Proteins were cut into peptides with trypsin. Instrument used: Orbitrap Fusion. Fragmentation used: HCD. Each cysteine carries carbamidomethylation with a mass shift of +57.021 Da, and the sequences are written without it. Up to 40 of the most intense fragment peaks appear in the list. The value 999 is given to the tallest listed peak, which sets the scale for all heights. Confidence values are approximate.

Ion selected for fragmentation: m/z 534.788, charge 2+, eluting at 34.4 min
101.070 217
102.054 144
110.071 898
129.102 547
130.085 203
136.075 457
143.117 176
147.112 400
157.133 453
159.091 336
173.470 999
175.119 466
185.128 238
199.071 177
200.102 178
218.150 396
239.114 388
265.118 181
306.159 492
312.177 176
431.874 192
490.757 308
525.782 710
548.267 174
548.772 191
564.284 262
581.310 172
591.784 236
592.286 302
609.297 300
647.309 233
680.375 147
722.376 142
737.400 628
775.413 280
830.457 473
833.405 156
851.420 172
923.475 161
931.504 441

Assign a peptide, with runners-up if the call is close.
HTVGDVLEAK, 99%

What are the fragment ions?
102.054 (immonium E); 110.071 (immonium H); 129.102 (y1-H2O); 130.085 (y1-NH3); 147.112 (y1); 218.150 (y2); 239.114 (b2); 525.782 (precursor-H2O^2); 609.297 (b6); 722.376 (b7); 830.457 (y8); 833.405 (b8-H2O); 851.420 (b8); 931.504 (y9)

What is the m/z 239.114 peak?
The annotation at m/z 239.114 is b2, which stands for the first 2 residues (HT), charge 1+.